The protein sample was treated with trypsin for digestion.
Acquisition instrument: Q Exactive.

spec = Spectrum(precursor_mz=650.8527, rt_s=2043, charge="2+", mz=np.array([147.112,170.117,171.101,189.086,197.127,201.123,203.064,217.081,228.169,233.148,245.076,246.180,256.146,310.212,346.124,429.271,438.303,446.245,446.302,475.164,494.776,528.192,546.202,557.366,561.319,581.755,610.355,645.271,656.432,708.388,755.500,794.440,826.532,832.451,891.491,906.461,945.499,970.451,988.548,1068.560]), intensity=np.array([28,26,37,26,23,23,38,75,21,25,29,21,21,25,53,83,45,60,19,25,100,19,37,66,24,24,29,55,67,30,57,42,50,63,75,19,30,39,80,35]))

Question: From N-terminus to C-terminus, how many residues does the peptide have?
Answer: Number of residues: 12.

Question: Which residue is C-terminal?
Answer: T = threonine.

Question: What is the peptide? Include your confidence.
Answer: TDEEAVVKPVLT, probability 99%

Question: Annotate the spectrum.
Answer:
m/z 189.086: a2
m/z 197.127: int PV
m/z 217.081: b2
m/z 228.169: int VK
m/z 233.148: y2
m/z 245.076: int DE
m/z 310.212: int PVL
m/z 346.124: b3
m/z 429.271: y4
m/z 438.303: int KPVL
m/z 475.164: b4
m/z 528.192: b5-H2O
m/z 546.202: b5
m/z 557.366: y5
m/z 645.271: b6
m/z 656.432: y6
m/z 755.500: y7
m/z 826.532: y8
m/z 1068.560: b10

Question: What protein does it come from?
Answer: Uncharacterized protein F17J6.9 (F17J6.9, Q9C6Q0), residues 595 to 606; the same sequence is also encoded elsewhere (other genes: 5).

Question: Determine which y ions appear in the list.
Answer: y2, y4, y5, y6, y7 and y8.

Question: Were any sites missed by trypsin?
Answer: No site was missed.

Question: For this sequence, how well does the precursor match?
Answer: By calculation the m/z is 650.8534, which means an error of -1.0 ppm.